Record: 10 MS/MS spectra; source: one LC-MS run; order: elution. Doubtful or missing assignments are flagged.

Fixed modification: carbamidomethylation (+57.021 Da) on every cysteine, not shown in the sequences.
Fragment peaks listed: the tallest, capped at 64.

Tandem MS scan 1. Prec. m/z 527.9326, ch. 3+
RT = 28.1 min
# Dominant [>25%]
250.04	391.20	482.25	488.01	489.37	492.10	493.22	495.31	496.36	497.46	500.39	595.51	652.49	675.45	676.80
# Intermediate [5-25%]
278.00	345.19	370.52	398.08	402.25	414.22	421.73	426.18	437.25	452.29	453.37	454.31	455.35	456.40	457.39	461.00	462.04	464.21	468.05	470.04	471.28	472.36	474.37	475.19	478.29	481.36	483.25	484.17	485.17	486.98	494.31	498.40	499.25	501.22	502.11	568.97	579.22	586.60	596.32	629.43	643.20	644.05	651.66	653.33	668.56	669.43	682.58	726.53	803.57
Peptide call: unassigned

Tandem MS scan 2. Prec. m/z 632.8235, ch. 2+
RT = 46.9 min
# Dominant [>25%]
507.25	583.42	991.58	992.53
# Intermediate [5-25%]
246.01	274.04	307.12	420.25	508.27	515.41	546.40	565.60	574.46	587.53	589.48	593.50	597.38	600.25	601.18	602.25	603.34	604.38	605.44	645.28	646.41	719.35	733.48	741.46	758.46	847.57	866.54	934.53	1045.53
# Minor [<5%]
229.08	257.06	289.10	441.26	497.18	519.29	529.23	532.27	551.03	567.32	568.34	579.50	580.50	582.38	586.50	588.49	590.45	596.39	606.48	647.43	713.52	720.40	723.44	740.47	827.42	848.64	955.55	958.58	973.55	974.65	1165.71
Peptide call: WSGLRASSASSR
Probability correct: 75%
Competing matches: nothing close
Fragment ions:
- y4, 420.25
- y5, 507.25
- y9, 934.53
- y10, 991.58
- b2, 274.04
- b5, 600.25
- b7, 758.46
- y10-H2O, 973.55
- b5-H2O, 582.38
- b5-NH3, 583.42
- b7-H2O, 740.47
- b7-NH3, 741.46
- b8-H2O, 827.42
- a2, 246.01
- y5 isotope, 508.27
- y10-H2O isotope, 974.65
- y10 isotope, 992.53

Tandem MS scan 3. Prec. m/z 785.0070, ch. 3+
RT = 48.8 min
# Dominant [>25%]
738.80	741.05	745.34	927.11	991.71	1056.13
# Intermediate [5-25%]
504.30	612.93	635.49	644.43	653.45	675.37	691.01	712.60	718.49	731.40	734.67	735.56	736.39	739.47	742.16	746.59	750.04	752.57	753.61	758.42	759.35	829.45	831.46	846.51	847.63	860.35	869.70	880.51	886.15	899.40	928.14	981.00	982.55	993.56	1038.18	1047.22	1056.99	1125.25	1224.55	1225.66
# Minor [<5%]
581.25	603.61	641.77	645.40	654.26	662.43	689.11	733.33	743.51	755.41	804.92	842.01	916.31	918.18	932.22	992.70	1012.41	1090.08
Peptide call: NQEEDCTPRDDFSDVEQLR
Probability correct: 98%
Competing matches: nothing close
Theoretical neutral mass: 2351.9924 Da; Matched intensity: 47%; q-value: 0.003; Protein's organism: Mus musculus
Fragment ions:
- y5, 644.43
- y7, 846.51
- y8, 993.56
- y12++, 738.80
- y14++, 869.70
- y15++, 927.11
- y16++, 991.71
- y17++, 1056.13
- b18++, 1090.08
- y7-NH3, 829.45
- y16-H2O++, 982.55
- b12-H2O++, 745.34
- y5 isotope, 645.40
- y7 isotope, 847.63

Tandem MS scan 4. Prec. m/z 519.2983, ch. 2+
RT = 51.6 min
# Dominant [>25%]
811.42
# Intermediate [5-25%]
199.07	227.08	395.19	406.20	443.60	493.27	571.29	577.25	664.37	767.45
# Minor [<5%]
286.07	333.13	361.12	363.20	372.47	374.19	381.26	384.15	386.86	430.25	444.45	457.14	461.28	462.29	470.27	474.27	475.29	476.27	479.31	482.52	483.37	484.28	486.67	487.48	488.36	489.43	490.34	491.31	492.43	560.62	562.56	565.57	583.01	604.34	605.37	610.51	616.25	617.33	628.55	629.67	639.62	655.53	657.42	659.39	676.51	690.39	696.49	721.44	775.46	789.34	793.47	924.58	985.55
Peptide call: unassigned

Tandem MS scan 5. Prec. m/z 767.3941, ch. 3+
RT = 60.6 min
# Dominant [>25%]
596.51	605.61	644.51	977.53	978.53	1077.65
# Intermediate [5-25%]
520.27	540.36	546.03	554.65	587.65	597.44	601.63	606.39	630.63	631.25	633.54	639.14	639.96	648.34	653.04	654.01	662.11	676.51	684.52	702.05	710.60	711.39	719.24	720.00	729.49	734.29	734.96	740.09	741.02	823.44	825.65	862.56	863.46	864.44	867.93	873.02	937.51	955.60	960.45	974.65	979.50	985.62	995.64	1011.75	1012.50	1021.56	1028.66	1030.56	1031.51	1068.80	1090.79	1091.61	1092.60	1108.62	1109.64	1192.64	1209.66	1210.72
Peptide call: IITHPNFNGNTLDNDIM[Oxidation]LIK picked at isotope +1
Probability correct: 75%
Competing matches: nothing close
Fragment ions:
- y4, 520.27
- y5, 633.54
- y7, 862.56
- y8, 977.53
- y9, 1090.79
- y10++, 596.51
- b6, 676.51
- b7, 823.44
- b8, 937.51
- b10, 1108.62
- b11, 1209.66
- b11++, 605.61
- b12++, 662.11
- y11-H2O++, 644.51
- b11-NH3, 1192.64
- b13-H2O++, 710.60
- b18-H2O++, 1011.75

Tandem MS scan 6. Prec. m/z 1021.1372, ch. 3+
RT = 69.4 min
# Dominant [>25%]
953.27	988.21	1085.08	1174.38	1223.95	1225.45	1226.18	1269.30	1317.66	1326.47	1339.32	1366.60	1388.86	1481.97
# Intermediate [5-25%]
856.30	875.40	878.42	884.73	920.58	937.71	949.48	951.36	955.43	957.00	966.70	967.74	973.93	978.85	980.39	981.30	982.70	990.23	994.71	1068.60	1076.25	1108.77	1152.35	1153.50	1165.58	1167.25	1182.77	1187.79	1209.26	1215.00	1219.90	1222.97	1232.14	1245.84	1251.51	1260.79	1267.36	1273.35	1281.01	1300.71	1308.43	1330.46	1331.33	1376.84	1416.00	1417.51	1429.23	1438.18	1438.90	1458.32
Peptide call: NGYNYTDQFGESPQEGSLTPFIHNAFK
Probability correct: 45%
Competing matches: nothing close
Fragment ions:
- y10, 1187.79
- y22++, 1225.45
- b18++, 994.71
- b21++, 1167.25
- b22++, 1223.95
- b26++, 1458.32

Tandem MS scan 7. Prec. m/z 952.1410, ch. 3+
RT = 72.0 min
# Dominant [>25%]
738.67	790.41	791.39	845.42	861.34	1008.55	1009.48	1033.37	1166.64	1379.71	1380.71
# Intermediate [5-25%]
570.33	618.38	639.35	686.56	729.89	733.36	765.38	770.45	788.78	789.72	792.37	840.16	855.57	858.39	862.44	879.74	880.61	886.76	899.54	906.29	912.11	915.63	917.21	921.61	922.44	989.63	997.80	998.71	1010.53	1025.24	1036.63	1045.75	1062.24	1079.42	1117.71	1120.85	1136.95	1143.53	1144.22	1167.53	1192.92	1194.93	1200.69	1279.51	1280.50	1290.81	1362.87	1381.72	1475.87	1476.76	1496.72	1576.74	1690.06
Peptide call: QTIQVSLM[Oxidation]QNGYPVISAFAGDQDVTR
Probability correct: 99%
Competing matches: nothing close
Theoretical neutral mass: 2853.3967 Da; Matched intensity: 59%; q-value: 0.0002
Fragment ions:
- y5, 618.38
- y6, 733.36
- y7, 790.41
- y8, 861.34
- y9, 1008.55
- y10, 1079.42
- y11, 1166.64
- y12, 1279.51
- y14, 1475.87
- y14++, 738.67
- y21++, 1143.53
- y22++, 1192.92
- b5, 570.33
- b7, 770.45
- b12, 1379.71
- b14++, 788.78
- b15++, 845.42
- b18++, 997.80
- b19++, 1033.37
- b6-H2O, 639.35
- b8-H2O, 899.54
- b16-H2O++, 879.74
- y7 isotope, 791.39
- y8 isotope, 862.44
- y9 isotope, 1009.48
- y11 isotope, 1167.53
- y12 isotope, 1280.50

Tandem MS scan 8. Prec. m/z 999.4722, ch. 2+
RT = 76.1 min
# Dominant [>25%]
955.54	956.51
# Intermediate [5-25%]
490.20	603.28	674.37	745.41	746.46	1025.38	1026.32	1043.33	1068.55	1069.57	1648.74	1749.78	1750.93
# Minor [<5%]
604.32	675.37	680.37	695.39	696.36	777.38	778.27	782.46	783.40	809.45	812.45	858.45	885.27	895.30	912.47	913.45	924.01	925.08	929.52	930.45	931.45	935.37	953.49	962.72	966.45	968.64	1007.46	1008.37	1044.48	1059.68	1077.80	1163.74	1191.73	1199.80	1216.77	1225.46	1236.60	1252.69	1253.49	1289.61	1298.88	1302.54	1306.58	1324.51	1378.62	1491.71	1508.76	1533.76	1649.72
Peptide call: no reliable match

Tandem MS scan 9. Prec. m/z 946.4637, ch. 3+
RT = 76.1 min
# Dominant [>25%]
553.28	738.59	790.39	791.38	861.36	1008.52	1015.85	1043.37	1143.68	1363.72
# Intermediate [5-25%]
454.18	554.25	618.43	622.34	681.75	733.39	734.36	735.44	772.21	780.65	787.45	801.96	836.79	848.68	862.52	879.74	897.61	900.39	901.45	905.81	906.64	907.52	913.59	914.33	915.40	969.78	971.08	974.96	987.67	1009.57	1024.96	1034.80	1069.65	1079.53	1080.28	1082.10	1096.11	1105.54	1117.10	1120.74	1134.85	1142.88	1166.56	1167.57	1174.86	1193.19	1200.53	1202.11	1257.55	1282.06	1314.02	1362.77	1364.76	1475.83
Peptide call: [Gln->pyro-Glu]-QTIQVSLM[Oxidation]QNGYPVISAFAGDQDVTR
Probability correct: 99%
Competing matches: nothing close
Theoretical neutral mass: 2836.3702 Da; Matched intensity: 53%; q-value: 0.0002
Fragment ions:
- y5, 618.43
- y6, 733.39
- y7, 790.39
- y8, 861.36
- y9, 1008.52
- y10, 1079.53
- y11, 1166.56
- y14, 1475.83
- y14++, 738.59
- y16++, 848.68
- y17++, 905.81
- y18++, 969.78
- y25++, 1363.72
- b4, 454.18
- b5, 553.28
- b8, 900.39
- b12, 1362.77
- b15++, 836.79
- b17++, 915.40
- b22++, 1174.86
- b6-H2O, 622.34
- b7-H2O, 735.44
- b17-H2O++, 906.64
- b5 isotope, 554.25
- y7 isotope, 791.38
- y8 isotope, 862.52
- y9 isotope, 1009.57
- y11 isotope, 1167.57

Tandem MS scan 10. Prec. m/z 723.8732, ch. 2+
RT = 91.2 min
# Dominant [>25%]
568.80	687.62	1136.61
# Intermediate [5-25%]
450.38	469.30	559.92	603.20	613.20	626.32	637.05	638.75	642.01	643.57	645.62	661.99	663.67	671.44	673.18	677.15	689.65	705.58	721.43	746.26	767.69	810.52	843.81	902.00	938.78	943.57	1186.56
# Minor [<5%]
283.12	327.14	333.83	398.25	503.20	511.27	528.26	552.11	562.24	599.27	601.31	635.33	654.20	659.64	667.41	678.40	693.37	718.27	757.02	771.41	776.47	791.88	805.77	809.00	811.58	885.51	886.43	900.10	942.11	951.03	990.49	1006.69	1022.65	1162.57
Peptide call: unknown

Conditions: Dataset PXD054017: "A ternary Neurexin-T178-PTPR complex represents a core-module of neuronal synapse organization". The study covers Mus musculus and Rattus norvegicus. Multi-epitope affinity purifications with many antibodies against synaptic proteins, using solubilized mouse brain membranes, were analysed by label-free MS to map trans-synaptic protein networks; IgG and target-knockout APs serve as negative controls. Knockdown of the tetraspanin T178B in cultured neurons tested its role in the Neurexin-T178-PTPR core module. Experimental condition: material: brain membrane fraction; treatment: affinity purification with anti-NRX1-3; method: Orbitrap Elite, CID top10. The proteins were cleaved with trypsin. Note that fragmentation was by CID. Fragments were measured at unit resolution, so match them within 0.5 m/z.